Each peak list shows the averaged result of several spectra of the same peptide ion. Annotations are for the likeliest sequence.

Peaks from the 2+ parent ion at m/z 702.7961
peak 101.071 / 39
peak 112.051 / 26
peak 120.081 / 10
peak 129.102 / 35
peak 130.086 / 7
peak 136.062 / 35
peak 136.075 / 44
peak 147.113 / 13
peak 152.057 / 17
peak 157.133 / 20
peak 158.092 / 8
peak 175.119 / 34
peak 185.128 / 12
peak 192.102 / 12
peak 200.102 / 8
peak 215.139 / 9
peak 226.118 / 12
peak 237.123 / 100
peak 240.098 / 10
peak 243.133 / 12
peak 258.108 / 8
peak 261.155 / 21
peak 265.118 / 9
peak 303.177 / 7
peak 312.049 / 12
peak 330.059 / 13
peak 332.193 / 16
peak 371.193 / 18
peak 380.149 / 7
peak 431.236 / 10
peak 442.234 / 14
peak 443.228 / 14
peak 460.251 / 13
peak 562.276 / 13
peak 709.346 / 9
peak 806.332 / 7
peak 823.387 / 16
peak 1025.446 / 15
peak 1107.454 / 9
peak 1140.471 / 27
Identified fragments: 175.119 (y1 +R), 303.177 (y2 +Q), 431.236 (y3 +Q), 562.276 (y4 +M), 709.346 (y5 +F), 823.387 (y6 +N), 1025.446 (y8 +SD), 1140.471 (y9 +D), 265.118 (b2 +TY), 380.149 (b3 +D), 158.092 (y1-NH3), 237.123 (a2), 101.071 (immonium Q), 120.081 (immonium F), 136.075 (immonium Y)
Possible sequences:
#1 TYDSDNFMQQR [0.99]
Chemical formula: C58H85N17O22S | Calculated monoisotopic mass: 1403.5776 Da | Share of listed intensity explained: 48% | Residues the ladder does not order: T1-Y2, S4-D5

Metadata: The sample material stems from Escherichia coli. Ions fragmented via HCD.